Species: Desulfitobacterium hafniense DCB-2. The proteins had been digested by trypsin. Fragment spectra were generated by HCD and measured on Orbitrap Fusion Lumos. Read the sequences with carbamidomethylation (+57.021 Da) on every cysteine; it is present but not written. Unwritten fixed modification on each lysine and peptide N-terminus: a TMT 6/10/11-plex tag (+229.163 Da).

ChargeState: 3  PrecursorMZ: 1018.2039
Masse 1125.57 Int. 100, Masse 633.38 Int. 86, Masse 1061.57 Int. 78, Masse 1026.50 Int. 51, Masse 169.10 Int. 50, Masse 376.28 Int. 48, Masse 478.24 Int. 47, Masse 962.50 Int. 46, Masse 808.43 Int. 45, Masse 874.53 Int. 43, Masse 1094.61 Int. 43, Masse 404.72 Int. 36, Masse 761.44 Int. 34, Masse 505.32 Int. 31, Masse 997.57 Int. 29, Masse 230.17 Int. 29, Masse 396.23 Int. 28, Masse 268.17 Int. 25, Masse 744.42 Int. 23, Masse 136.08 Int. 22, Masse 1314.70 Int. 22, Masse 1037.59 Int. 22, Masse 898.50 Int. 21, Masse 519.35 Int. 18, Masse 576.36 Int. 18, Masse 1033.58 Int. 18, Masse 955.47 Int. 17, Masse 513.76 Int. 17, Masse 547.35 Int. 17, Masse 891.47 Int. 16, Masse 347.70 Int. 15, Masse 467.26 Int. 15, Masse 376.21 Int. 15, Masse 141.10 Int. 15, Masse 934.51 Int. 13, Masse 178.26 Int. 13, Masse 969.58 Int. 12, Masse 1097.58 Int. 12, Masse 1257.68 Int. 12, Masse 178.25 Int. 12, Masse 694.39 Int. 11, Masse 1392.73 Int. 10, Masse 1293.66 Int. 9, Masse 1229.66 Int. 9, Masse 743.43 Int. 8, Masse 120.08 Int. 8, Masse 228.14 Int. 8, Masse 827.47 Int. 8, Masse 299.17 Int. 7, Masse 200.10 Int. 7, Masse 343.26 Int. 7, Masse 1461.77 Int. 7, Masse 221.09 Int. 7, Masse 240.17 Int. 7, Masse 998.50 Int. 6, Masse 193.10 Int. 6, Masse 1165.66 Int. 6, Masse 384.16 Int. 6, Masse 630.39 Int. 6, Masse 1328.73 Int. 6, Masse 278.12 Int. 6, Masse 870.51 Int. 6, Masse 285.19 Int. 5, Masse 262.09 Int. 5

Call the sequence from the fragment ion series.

The precursor appears at m/z 1018.2039 with charge 3+; its neutral mass is 3051.590 Da.

y series | from C-terminus | start H2O + H+ (19.018):
y1 376.28: +357.26 = K(+229.16)
y2 505.32: +129.04 = E
y3 576.36: +71.04 = A
y4 633.38: +57.02 = G
y5 761.44: +128.06 = Q
y6 874.53: +113.09 = L/I
y7 1037.59: +163.06 = Y
y8 1094.61: +57.02 = G
y9 1257.68: +163.07 = Y
y10 1314.70: +57.02 = G
y11 1461.77: +147.07 = F
Going from the last y ion to the whole peptide (MH+): 1590.83 = residues not identified by this step

b series (read from the N-terminus; start 1.007, a proton):
b1 343.26: +342.25 = L/I with the terminal +229.16
b3 547.35: +204.09 = tentatively F + G, order unknown
b4 694.39: +147.04 = M(+15.99)
b? 808.43: +114.04 = tentatively N, or G + G
b? 955.47: +147.04 = M(+15.99)
b? 1026.50: +71.03 = A
b? 1125.57: +99.07 = V
b? 1293.66: +168.09 = tentatively A + P, order unknown
b? 1392.73: +99.07 = V

Joining the ladders at b 1392.73 and y 1461.77: 199.10 = tentatively A + Q, order unknown

These steps get as far as L(204.09 Da)M[Oxidation](114.04 Da)M[Oxidation]AV(168.09 Da)V(199.10 Da)FGYGYLQGAEK, leaving the gaps open. Read L as L or I.

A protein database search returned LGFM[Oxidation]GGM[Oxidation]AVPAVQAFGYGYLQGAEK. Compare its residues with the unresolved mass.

The gap of 204.09 is GF, calculated 204.090.
The gap of 114.04 is GG, calculated 114.043.
The gap of 168.09 is PA, calculated 168.090.
The gap of 199.10 is QA, calculated 199.096.
The peptide's calculated mass is 3051.560 Da.

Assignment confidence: 0.99
Matched peaks: 120.08 = Imm-F; 136.08 = Imm-Y; 141.10 = int. PA-CO; 169.10 = int. PA; 193.10 = int. GY-CO; 200.10 = int. QA; 221.09 = int. GY; 228.14 = int. VQ; 230.17 = intact tag; 262.09 = int. M[Oxidation]GG; 268.17 = int. AVP; 278.12 = int. GYG; 299.17 = int. AVQ; 343.26 = b1; 376.28 = y1; 384.16 = int. YGY; 396.23 = int. PAVQ; 467.26 = int. PAVQA; 505.32 = y2; 519.35 = a3; 547.35 = b3; 576.36 = y3; 630.39 = b4-CH4SO; 633.38 = y4; 694.39 = b4; 743.43 = y5-H2O; 744.42 = y5-NH3; 761.44 = y5; 808.43 = b6; 874.53 = y6; 891.47 = b7-CH4SO; 955.47 = b7; 962.50 = b8-CH4SO; 998.50 = a8; 1026.50 = b8; 1037.59 = y7; 1061.57 = b9-CH4SO; 1094.61 = y8; 1097.58 = a9; 1125.57 = b9; 1229.66 = b11-CH4SO; 1257.68 = y9; 1293.66 = b11; 1314.70 = y10; 1328.73 = b12-CH4SO; 1392.73 = b12; 1461.77 = y11